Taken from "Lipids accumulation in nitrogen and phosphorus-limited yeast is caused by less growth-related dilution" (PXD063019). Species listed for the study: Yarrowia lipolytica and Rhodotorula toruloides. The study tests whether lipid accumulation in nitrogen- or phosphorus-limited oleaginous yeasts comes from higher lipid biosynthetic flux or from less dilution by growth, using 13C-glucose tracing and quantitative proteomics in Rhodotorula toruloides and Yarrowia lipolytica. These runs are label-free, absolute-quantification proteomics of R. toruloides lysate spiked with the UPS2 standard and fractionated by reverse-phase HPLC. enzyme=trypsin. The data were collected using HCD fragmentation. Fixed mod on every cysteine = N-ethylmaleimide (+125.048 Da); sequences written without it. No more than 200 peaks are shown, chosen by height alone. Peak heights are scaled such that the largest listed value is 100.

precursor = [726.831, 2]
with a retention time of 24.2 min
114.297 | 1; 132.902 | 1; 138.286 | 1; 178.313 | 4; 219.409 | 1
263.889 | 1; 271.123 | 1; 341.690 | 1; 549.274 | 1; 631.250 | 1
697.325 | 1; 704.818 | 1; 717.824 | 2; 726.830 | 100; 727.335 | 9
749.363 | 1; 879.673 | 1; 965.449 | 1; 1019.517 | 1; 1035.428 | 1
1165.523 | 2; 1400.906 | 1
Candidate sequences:
- MRAESEAEMATAR (prob. 90%)
Modifications: none | Formula: C56H97N19O22S2 | Calculated monoisotopic mass: 1451.6497 Da | Intensity explained: 89% | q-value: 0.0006
Ions assigned: 271.12 = b2-NH3, 717.82 = precursor-H2O²⁺, 726.83 = precursor²⁺, 727.34 = precursor²⁺ isotope, 749.36 = y7, 965.45 = y9, 1035.43 = b9, 1165.52 = y11